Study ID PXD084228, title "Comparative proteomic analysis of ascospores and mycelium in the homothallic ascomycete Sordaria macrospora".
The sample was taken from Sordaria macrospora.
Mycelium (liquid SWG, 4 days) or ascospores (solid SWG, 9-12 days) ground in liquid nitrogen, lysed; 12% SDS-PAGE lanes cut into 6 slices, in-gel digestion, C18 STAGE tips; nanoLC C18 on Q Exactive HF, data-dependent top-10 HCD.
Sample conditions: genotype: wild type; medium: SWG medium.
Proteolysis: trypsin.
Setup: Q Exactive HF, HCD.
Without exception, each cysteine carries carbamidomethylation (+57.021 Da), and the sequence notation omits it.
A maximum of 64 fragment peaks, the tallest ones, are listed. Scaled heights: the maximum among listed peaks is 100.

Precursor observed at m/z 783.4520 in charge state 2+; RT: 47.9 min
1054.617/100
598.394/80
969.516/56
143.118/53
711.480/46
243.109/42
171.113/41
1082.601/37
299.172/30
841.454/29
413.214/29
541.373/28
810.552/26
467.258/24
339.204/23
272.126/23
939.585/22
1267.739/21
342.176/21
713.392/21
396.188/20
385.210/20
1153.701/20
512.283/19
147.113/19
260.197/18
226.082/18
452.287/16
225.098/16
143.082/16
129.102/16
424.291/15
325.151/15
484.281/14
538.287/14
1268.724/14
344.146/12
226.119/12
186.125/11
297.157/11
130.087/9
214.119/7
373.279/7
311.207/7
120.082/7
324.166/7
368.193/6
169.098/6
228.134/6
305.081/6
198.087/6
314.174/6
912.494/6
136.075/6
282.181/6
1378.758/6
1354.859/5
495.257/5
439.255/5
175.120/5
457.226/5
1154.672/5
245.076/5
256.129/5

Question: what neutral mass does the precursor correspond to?
1564.889 Da [(m/z − 1.00728) × 2].

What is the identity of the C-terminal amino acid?
K = lysine.

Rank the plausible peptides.
AVQNVN(+0.98)EVIGPALIK
Posterior probability: 0.99

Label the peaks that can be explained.
- 129.102: y1-H2O+
- 130.087: y1-NH3+
- 143.118: a2+
- 147.113: y1+
- 169.098: internal PA
- 171.113: b2+
- 186.125: internal NV-CO
- 214.119: internal NV
- 226.119: internal GPA
- 228.134: internal VQ
- 243.109: internal QN
- 245.076: internal N(+0.98)E
- 260.197: y2+
- 282.181: internal PAL
- 299.172: b3+
- 339.204: internal IGPA
- 342.176: internal VQN
- 344.146: internal VN(+0.98)E
- 373.279: y3+
- 396.188: b4-NH3+
- 413.214: b4+
- 495.257: b5-NH3+
- 512.283: b5+
- 541.373: y5+
- 598.394: y6+
- 711.480: y7+
- 810.552: y8+
- 939.585: y9+
- 1054.617: y10+
- 1153.701: y11+
- 1267.739: y12+
- 1378.758: y13-NH3+

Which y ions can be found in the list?
y1, y2, y3, y5, y6, y7, y8, y9, y10, y11 and y12.